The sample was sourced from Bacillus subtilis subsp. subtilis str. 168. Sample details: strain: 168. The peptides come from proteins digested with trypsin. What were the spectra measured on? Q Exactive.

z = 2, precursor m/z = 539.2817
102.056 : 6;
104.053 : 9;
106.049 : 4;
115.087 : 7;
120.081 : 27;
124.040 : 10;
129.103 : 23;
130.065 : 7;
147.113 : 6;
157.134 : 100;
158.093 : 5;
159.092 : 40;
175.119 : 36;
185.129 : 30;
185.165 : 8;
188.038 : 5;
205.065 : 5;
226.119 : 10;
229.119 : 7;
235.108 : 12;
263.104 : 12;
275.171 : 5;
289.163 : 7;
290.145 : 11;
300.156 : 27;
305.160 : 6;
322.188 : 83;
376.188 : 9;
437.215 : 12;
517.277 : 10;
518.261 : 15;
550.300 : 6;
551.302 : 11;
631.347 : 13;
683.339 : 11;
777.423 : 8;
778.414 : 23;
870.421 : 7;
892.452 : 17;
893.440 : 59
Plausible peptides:
1. AIDFLVEN[Deamidated]R | 98%
Modifications: deamidation on N8 | Elemental formula: C48H76N12O16 | Precursor mass error: -1.3 ppm | Bonds covered: 6 of 8 | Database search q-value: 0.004 | Source protein: Trigger factor (tig, P80698) | Location: 416-424 | Organism: Bacillus subtilis | Measured neutral mass: 1076.549 Da
Peaks accounted for:
  175.119 y1
  290.145 y2
  518.261 y4
  631.347 y5
  778.414 y6
  893.440 y7
  185.129 b2
  300.156 b3
  158.093 y1-NH3
  157.134 a2
  229.119 internal-ID
  235.108 internal-DF-CO
  263.104 internal-DF
  376.188 internal-IDF
  102.056 immonium E
  120.081 immonium F